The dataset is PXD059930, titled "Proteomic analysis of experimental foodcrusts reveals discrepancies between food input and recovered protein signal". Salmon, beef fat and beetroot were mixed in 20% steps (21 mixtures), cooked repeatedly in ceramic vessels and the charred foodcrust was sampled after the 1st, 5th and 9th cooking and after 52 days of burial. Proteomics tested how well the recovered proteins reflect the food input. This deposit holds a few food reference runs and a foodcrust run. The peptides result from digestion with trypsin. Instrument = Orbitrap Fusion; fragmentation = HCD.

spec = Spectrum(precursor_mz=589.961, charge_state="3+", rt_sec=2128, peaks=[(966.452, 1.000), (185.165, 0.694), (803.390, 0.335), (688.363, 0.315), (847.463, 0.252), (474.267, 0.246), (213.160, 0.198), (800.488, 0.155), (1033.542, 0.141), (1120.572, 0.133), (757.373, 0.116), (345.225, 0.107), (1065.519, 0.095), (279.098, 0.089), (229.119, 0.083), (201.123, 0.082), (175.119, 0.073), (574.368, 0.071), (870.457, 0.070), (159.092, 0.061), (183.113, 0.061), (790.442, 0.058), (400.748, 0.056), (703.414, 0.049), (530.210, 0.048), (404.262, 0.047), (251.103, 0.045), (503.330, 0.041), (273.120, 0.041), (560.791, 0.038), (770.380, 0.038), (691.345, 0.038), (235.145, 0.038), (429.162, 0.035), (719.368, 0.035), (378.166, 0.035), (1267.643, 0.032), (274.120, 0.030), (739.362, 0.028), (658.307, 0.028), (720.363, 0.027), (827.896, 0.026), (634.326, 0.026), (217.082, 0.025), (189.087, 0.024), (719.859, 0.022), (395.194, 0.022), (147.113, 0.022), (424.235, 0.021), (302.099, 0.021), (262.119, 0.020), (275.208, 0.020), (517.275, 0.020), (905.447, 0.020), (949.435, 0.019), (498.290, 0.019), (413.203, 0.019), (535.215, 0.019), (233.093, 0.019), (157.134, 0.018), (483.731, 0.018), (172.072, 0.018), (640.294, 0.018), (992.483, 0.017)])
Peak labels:
m/z 847.463: y8
m/z 1033.542: y9
m/z 1120.572: y10
m/z 229.119: b2
m/z 201.123: a2
m/z 574.368: y5
m/z 159.092: imm(W)
m/z 790.442: y7
m/z 703.414: y6
m/z 404.262: y3
m/z 503.330: y4
m/z 273.120: TGN internal
m/z 560.791: y10²⁺
m/z 770.380: y14²⁺
m/z 691.345: y12²⁺
m/z 1267.643: y11
m/z 720.363: y13²⁺ M+1
m/z 827.896: y15²⁺
m/z 634.326: y11²⁺
m/z 719.859: y13²⁺
m/z 147.113: y1
m/z 424.235: y8²⁺
m/z 517.275: y9²⁺
Interpretation: LDTGNFSWGSEAVTRK
Reliability: 99%
Modified residues: none
Chemical formula: C77H118N22O26
Calculated mass: 1766.8588 Da
Share of listed intensity explained: 24%
Bond coverage: 14 of 15
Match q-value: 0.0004
Organism: Beta vulgaris
Precursor neutral mass: 1766.861 Da